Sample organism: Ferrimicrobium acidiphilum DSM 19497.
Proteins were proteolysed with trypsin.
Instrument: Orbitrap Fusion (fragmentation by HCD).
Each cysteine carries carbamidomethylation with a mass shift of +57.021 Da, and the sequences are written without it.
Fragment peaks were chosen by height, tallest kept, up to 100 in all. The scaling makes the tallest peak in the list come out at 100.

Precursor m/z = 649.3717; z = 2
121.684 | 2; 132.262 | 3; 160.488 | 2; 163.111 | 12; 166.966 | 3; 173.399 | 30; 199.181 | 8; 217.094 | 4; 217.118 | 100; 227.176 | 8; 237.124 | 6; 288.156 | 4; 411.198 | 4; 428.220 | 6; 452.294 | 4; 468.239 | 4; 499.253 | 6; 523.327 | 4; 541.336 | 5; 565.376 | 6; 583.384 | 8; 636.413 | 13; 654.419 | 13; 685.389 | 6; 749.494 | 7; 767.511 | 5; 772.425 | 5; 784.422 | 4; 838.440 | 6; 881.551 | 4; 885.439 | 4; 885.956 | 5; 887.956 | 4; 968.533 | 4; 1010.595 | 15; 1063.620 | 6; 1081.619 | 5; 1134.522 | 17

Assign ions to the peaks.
{"y2 +PT": 217.118, "y3 +A": 288.156, "b2 +LL": 227.176, "b6": 583.384, "b7 +A": 654.419, "b8 +L": 767.511, "b9 +N": 881.551, "b10 +E": 1010.595, "b11 +A": 1081.619, "b6-H2O": 565.376, "b7-H2O": 636.413, "b8-H2O": 749.494, "b11-H2O": 1063.620, "a2": 199.181}

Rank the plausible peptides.
LLATLAALNEAPT
Assignment confidence: 99%

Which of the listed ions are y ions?
y2 and y3.

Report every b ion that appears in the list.
b2, b6, b7, b8, b9, b10 and b11.

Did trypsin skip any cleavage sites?
Missed cleavages: none.

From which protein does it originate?
Leucine-binding protein domain-containing protein (FEAC_01550, A0A0D8FY18), residues 236 to 248.